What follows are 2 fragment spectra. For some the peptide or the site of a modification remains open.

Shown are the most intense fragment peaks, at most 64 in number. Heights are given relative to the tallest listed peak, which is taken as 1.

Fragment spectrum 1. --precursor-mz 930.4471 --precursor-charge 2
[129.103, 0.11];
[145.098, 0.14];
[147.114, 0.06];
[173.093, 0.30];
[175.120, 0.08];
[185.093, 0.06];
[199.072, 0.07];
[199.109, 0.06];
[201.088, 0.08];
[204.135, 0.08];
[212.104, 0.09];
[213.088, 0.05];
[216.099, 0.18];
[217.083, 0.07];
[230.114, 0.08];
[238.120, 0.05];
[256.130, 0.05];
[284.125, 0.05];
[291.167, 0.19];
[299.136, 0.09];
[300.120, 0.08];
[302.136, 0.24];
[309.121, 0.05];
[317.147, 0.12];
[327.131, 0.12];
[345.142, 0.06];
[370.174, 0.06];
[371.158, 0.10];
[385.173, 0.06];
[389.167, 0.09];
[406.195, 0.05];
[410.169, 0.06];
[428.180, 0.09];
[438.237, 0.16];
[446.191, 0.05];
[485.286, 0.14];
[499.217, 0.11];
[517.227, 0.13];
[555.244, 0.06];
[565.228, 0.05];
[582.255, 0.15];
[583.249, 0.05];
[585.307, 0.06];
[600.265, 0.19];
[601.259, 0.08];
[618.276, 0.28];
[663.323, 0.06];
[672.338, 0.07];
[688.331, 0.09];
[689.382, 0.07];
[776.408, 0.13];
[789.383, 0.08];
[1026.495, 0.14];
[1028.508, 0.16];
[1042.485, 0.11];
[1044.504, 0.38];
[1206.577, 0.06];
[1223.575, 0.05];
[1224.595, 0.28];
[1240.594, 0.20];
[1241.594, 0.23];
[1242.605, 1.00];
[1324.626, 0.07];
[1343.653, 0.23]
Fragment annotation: no assignments
Match: not identified
Observed mass: 1858.880 Da

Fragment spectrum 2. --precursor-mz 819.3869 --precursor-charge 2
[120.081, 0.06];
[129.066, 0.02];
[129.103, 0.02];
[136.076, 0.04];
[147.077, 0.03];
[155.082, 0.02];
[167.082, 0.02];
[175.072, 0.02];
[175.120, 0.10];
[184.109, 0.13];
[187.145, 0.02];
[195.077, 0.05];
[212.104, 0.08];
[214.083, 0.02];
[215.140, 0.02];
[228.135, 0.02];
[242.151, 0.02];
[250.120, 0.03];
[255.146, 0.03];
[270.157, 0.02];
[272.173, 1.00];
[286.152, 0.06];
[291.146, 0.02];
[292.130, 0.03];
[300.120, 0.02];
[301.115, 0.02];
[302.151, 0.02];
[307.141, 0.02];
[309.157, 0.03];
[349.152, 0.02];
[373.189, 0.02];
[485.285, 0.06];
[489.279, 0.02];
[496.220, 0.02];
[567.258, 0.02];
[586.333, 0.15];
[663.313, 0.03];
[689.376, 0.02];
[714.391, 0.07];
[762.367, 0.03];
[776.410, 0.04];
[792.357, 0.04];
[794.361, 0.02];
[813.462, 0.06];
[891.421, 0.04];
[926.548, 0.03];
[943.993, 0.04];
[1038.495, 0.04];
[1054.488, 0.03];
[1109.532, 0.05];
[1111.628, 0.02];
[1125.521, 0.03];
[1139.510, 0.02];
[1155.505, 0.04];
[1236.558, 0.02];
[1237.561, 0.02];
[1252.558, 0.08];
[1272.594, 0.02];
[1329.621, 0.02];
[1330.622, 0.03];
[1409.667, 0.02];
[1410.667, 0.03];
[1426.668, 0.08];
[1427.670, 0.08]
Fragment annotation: no assignments
Match: unknown
Observed mass: 1636.759 Da

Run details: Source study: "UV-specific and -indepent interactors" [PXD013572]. Organism(s): Homo sapiens. Chromatin-enriched fractions, benzonase-solubilised, GFP-Trap pull-down 1 h after UV-C (20 J/m2) or mock; on-bead trypsin digestion, C18 StageTip desalting; EASY-nLC 1000 C18 nanoLC, Q Exactive positive-mode top-7 DDA, label-free quantification in MaxQuant. Enzyme used for proteolysis: trypsin. These are HCD spectra acquired on Q Exactive.